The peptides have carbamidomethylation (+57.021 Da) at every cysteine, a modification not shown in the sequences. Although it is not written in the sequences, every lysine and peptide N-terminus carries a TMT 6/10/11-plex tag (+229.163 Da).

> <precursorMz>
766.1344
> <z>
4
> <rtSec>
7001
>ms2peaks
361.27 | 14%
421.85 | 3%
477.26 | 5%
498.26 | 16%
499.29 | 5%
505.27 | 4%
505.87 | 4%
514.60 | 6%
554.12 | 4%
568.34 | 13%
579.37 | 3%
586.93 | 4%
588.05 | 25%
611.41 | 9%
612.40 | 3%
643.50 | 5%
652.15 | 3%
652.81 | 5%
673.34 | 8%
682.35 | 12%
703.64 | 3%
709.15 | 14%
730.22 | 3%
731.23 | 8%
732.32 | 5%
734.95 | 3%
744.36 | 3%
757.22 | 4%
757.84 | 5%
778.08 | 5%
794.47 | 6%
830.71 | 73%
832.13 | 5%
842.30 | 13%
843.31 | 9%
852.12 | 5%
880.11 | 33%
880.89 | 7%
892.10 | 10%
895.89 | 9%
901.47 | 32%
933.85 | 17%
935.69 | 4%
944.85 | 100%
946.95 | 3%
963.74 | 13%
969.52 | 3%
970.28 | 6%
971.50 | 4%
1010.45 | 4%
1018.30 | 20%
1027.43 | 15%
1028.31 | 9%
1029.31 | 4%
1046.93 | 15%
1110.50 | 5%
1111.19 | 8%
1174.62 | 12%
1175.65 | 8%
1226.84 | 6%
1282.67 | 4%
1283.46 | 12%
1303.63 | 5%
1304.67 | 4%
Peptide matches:
  EATAETFRPLADQVEFGQCALHWR, 99%
Mods: only the fixed ones
Error: +0.2 ppm
Matched intensity: 70%
Backbone bonds with an ion: 13 of 23
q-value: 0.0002
Source protein: U3 small nucleolar RNA-interacting protein 2 (PAPYR_4354, A0ABQ8UQ03)
Species: Paratrimastix pyriformis
Residues whose order the peaks leave open: E1-E5, T6-R8, P9-A11, D12-Q13, W23-R24
Ion assignments:
ion	m/z
y2	361.27
y3	498.26
y4	611.41
y5	682.35
y6	842.30
y6^2	421.85
y8	1027.43
y9	1174.62
y9^2	588.05
y10	1303.63
b5	731.23
b8^2	568.34
b11^2	709.15
b13^2	830.71
b14^2	880.11
b15^2	944.85
b16^2	1018.30
b17^2	1046.93
b18^2	1110.50
b21^2	1282.67
b22^3	901.47
y8-NH3	1010.45
y3 13C	499.29
y4 13C	612.40
y6 13C	843.31
y8 13C	1028.31
y9 13C	1175.65
y10 13C	1304.67

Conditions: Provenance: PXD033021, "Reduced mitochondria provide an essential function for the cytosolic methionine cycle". Organism of origin: Paratrimastix pyriformis. The protease used was trypsin. Instrument used: Orbitrap Fusion. Fragmentation used: CID. Low-resolution MS/MS; allow 0.5 m/z on fragment masses.